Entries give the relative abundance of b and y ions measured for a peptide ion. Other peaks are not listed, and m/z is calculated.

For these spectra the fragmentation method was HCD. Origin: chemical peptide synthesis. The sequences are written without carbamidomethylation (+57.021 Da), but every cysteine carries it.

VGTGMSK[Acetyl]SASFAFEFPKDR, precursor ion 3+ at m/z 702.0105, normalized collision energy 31
157.097 19 b2
175.119 31 y1
258.145 47 b3
331.685 17 y5++
446.207 6 b5
469.740 25 y7++
505.259 17 y8++
515.294 100 y4
578.793 7 y9++
622.309 20 y10++
657.828 33 y11++
662.362 86 y5
786.396 37 y13++
791.405 67 y6
829.912 95 y14++
895.433 8 y15++
923.943 31 y16++
938.473 78 y7
974.467 8 y17++
1002.978 22 y18++
1009.510 65 y8
1156.579 27 y9
1243.611 42 y10
1314.648 19 y11
1401.680 33 y12

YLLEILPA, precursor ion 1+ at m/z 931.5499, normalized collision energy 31
187.108 27 y2
277.155 48 b2
300.192 9 y3
390.239 52 b3
519.281 100 b4
632.365 42 b5
745.449 4 b6

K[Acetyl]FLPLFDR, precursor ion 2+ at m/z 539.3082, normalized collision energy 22
175.119 6 y1
290.146 3 y2
318.181 52 b2
431.265 57 b3
437.214 3 y3
550.298 3 y4
647.351 100 y5
760.435 46 y6
907.504 7 y7

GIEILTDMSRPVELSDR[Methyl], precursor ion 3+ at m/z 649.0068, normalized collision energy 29
171.113 32 b2
189.135 9 y1
300.155 38 b3
413.239 17 b4
493.275 5 y8++
504.278 5 y4
526.324 4 b5
536.791 8 y9++
602.311 20 y10++
627.371 2 b6
633.320 4 y5
659.825 31 y11++
710.348 91 y12++
766.891 100 y13++
823.433 50 y14++
829.441 11 y7
878.943 10 b16++
887.954 59 y15++

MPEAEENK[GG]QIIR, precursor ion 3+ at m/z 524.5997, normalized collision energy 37
175.119 66 y1
229.101 5 b2
288.203 47 y2
358.143 11 b3
386.245 5 y5++
401.287 76 y3
429.180 7 b4
529.346 100 y4
558.223 8 b5
720.876 7 y11++
771.484 25 y5
801.308 3 b7
885.526 17 y6
1014.569 22 y7
1143.612 15 y8
1214.649 30 y9
1343.691 10 y10

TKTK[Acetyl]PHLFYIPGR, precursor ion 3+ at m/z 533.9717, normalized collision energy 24
230.150 12 b2
329.193 9 y3
368.211 14 b6++
424.753 15 b7++
433.250 2 y7++
442.277 5 y4
498.287 14 b8++
501.303 3 b4
501.780 4 y8++
550.306 20 y9++
579.819 8 b9++
605.341 18 y5
635.359 8 y10++
636.361 6 b10++
685.883 100 y11++
735.415 8 b6
749.930 4 y12++
752.409 22 y6
865.493 8 y7
1099.605 8 y9

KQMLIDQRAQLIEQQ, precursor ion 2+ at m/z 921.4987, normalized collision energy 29
147.076 57 y1
257.161 31 b2
275.135 34 y2
388.201 18 b3
404.178 17 y3
501.285 20 b4
517.262 12 y4
606.830 24 b10++
614.369 20 b5
630.346 6 y5
663.372 51 b11++
719.914 41 b12++
729.396 40 b6
784.435 50 b13++
848.464 100 b14++
857.455 26 b7
985.543 11 y8
1013.556 7 b8
1084.593 14 b9
1113.601 55 y9
1212.652 21 b10
1228.628 32 y10
1341.712 26 y11
1438.820 26 b12
1454.796 10 y12
1567.862 7 b13
1585.837 16 y13

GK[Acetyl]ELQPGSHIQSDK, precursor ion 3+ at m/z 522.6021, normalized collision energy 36
147.113 13 y1
228.134 55 b2
262.140 7 y2
349.172 14 y3
357.177 23 b3
364.190 6 y6++
407.706 4 y7++
436.217 6 y8++
470.261 2 b4
477.230 15 y4
484.743 59 y9++
590.314 18 y5
727.373 13 y6
814.405 10 y7
871.427 17 y8
968.480 100 y9

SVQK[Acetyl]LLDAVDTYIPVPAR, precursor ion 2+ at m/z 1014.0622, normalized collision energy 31
175.119 6 y1
315.166 8 b3
343.209 41 y3
485.272 28 b4
539.330 100 y5
598.356 14 b5
652.414 19 y6
815.477 5 y7
897.504 5 b8
916.525 26 y8
1031.552 39 y9
1130.620 28 y10
1201.658 23 y11
1316.684 46 y12
1429.769 42 y13
1542.853 15 y14
1712.958 6 y15

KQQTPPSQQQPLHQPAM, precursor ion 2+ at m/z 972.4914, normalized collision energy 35
150.058 10 y1
221.095 48 y2
257.161 32 b2
318.148 73 y3
385.219 38 b3
446.207 23 y4
486.267 100 b4
576.294 10 b10++
583.266 27 y5
624.820 8 b11++
681.362 6 b12++
729.862 32 y13++
749.892 65 b13++
780.385 10 y14++
793.403 51 y7
813.921 75 b14++
895.463 15 b8
897.966 10 b16++
908.444 22 y16++
921.461 5 y8
1023.522 11 b9
1151.580 33 b10
1264.610 7 y11
1361.717 28 b12
1458.716 53 y13
1498.776 8 b13

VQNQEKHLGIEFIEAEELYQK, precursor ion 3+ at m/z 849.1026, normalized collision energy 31
147.113 42 y1
228.134 87 b2
275.171 19 y2
432.720 10 b7++
438.235 52 y3
517.773 35 b9++
551.319 16 y4
574.315 39 b10++
599.278 10 b5
638.836 77 b11++
680.361 13 y5
712.370 77 b12++
768.912 16 b13++
809.404 42 y6
833.433 13 b14++
880.441 81 y7
997.995 13 b17++
1009.484 100 y8
1122.568 39 y9
1159.587 35 y19++
1269.636 39 y10

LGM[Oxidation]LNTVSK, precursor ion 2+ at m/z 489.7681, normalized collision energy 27
147.113 16 y1
171.113 33 b2
234.145 46 y2
318.148 45 b3
331.198 14 y6++
333.213 11 y3
404.715 53 y7++
431.232 5 b4
433.226 19 y8++
434.261 16 y4
545.275 3 b5
548.304 48 y5
646.323 2 b6
661.388 75 y6
808.423 33 y7
865.445 100 y8

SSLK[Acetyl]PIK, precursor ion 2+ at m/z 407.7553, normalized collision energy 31
147.113 28 y1
175.071 20 b2
260.197 9 y2
264.181 1 y4++
288.155 1 b3
320.723 9 y5++
357.250 100 y3
364.239 3 y6++
458.261 2 b4
527.355 56 y4
555.314 1 b5
640.439 31 y5
727.471 14 y6

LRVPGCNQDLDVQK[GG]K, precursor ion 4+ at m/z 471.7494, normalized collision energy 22
147.113 18 y1
233.660 4 b4++
262.171 10 b5++
270.192 15 b2
308.692 22 y4++
342.187 20 b6++
363.196 6 y8+++
366.206 6 y5++
369.261 60 b3
389.251 23 y2
399.208 25 b7++
401.211 10 y9+++
422.748 20 y6++
454.554 9 y10+++
463.237 72 b8++
480.261 51 y7++
517.309 51 y3
520.751 33 b9++
523.335 36 b5
544.291 26 y8++
577.293 6 b10++
601.312 50 y9++
616.378 31 y4
634.806 33 b11++
681.328 9 y10++
683.366 35 b6
709.838 6 y11++
731.405 100 y5
844.489 7 y6
959.516 8 y7